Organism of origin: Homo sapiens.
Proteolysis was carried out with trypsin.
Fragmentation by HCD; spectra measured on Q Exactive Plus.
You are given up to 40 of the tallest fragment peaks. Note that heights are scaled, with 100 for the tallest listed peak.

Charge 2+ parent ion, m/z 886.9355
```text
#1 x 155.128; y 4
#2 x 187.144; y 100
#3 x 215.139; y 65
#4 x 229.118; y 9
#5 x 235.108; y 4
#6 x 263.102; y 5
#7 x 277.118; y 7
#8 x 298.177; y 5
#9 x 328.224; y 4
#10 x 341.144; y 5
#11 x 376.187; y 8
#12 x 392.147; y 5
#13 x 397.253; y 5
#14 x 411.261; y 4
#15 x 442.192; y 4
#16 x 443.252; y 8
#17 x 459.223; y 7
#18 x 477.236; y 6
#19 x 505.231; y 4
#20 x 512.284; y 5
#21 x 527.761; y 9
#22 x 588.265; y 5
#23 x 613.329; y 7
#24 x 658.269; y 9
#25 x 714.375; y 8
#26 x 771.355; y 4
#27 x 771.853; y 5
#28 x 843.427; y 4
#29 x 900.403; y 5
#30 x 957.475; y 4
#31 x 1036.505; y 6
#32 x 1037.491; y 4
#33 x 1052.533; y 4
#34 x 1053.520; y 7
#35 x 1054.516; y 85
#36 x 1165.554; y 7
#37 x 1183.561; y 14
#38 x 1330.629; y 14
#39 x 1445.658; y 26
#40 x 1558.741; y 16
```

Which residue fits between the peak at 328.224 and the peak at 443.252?
With a residue mass of 115.027, aspartate (D) matches the gap of 115.028.

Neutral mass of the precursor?
In daltons, 1771.856, from (m/z − 1.00728) × 2.

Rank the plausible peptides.
TIIDFEPNETTDLEK[+8.0142]
Conf.: high, 99%

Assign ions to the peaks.
y1 155.128
y3 397.253
y4 512.284
y5 613.329
y6 714.375
y7 843.427
y8 957.475
y9 1054.516
y9++ 527.761
y10 1183.561
y11 1330.629
y12 1445.658
y13 1558.741
b2 215.139
b3 328.224
b4 443.252
y9-H2O 1036.505
y9-NH3 1037.491
y10-H2O 1165.554
y13-NH3++ 771.355
a2 187.144
internal ID 229.118
internal DF-CO 235.108
internal DF 263.102
internal FE 277.118
internal EPN 341.144
internal IDF 376.187
internal DFE 392.147
internal PNET 442.192
internal IDFE 505.231
internal PNETTD 658.269
y13-NH3++ 13C 771.853

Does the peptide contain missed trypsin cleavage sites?
None.